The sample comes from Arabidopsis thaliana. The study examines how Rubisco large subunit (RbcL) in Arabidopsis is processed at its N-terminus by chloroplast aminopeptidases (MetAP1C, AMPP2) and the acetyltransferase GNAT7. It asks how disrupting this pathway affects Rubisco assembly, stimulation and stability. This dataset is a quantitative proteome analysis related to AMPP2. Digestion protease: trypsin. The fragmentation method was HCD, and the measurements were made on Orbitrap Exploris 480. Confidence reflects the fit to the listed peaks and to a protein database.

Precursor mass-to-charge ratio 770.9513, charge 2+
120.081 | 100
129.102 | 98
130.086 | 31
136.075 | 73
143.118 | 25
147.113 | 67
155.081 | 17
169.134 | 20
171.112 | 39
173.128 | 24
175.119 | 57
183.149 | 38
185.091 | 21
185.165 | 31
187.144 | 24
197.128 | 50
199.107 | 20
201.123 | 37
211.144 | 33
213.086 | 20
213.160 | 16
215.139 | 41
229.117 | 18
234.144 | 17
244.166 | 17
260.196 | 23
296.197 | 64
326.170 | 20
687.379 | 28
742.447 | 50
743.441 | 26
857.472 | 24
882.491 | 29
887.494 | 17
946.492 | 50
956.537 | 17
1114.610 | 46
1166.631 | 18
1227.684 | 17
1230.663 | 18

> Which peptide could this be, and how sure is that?
LTVIGTVDPVNVVSK, firm, 99%

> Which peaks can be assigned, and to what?
- 147.113: y1
- 234.144: y2
- 742.447: y7
- 857.472: y8
- 956.537: y9
- 1114.610: y11
- 1227.684: y12
- 215.139: b2
- 129.102: y1-H2O
- 130.086: y1-NH3
- 197.128: b2-H2O
- 296.197: b3-H2O
- 187.144: a2

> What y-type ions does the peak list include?
y1, y2, y7, y8, y9, y11 and y12.